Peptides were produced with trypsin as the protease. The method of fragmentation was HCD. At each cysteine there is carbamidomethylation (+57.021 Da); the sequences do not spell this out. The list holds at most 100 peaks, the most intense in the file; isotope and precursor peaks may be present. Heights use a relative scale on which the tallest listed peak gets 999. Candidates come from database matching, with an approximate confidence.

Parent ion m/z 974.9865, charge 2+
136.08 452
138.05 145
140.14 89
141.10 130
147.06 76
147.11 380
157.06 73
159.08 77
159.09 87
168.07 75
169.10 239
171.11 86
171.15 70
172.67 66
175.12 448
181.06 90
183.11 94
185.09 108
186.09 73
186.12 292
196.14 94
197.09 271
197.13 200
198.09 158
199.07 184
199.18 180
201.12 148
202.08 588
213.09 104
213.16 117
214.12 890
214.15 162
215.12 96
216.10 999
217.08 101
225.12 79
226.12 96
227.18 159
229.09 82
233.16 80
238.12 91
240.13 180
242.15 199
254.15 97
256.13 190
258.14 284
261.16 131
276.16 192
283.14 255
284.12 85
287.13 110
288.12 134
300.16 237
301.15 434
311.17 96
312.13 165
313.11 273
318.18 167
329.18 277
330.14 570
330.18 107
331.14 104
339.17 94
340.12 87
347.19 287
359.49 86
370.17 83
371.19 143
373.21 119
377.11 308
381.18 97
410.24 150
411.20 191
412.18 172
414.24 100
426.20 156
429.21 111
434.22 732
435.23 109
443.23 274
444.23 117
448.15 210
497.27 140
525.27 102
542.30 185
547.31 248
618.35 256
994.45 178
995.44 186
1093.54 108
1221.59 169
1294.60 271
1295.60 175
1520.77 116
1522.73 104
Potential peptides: {"VNSQLISNVCTDALSAEK": "high"}
Bonds covered: 13 of 17
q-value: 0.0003
Ions assigned: y1 (147.11), a2 (186.12), b2-NH3 (197.09), b2 (214.12), b2 13C (215.12), y2-H2O (258.14), y2 (276.16), b3-H2O (283.14), b3-NH3 (284.12), int(TDA) (288.12), b3 (301.15), y3-H2O (329.18), int(NSQ) (330.14), y3 (347.19), int(CTD) (377.11), b4-H2O (411.20), b4-NH3 (412.18), int(ISNV) (414.24), b4 (429.21), y4 (434.22), y4 13C (435.23), int(NSQL) (443.23), int(CTDA) (448.15), b5-NH3 (525.27), b5 (542.30), y5 (547.31), y6 (618.35), y9 (994.45), y10 (1093.54), y12 (1294.60), y12 13C (1295.60), y14 (1520.77)